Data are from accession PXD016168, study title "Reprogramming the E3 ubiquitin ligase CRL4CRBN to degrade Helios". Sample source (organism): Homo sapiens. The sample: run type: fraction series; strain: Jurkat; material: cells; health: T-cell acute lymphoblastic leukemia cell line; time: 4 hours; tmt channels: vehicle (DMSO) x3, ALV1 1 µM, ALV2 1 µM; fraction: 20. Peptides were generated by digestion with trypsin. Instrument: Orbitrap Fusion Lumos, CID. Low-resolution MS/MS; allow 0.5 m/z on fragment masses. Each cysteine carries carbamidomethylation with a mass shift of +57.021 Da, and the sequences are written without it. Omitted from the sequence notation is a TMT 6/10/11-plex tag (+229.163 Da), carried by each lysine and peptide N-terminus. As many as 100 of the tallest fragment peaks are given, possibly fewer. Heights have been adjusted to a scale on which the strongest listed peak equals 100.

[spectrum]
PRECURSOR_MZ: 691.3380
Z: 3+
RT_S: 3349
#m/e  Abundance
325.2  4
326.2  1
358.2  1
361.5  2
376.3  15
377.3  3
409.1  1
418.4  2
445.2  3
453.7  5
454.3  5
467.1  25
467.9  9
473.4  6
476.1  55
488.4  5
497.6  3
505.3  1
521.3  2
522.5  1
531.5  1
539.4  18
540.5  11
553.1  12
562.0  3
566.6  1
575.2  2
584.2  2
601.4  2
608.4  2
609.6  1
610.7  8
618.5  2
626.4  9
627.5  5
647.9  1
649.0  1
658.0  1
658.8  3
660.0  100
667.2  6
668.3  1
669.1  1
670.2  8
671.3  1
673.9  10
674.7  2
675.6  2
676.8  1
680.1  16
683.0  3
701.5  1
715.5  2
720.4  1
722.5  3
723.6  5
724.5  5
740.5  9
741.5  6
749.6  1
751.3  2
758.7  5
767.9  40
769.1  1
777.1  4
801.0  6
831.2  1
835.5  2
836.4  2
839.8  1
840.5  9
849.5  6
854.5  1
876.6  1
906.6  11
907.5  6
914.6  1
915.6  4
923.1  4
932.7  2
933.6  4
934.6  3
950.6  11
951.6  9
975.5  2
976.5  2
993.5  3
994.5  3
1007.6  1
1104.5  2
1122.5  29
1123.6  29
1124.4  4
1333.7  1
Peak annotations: 376.3 y1, 539.4 y2, 626.4 y3, 740.5 y4, 950.6 y6, 476.1 y6 2+, 835.5 b5, 906.6 b6, 993.5 b7, 1122.5 b8, 562.0 b8 2+, 608.4 y3-H2O, 722.5 y4-H2O, 723.6 y4-NH3, 933.6 y6-NH3, 976.5 b7-NH3, 601.4 b9-H2O 2+, 377.3 y1 isotope, 741.5 y4 isotope, 907.5 b6 isotope, 934.6 y6-NH3 isotope
First choice: SQCDDASEPLNSYK
How sure: firm, 99%
Elemental formula: C81[13C]8H140N20[15N]2O32S
Precursor mass error: -0.6 ppm
Matched intensity: 32%
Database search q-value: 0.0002
Organism: Homo sapiens
Measured neutral mass: 2070.992 Da
Residues whose order the peaks leave open: S1-D5, P9-L10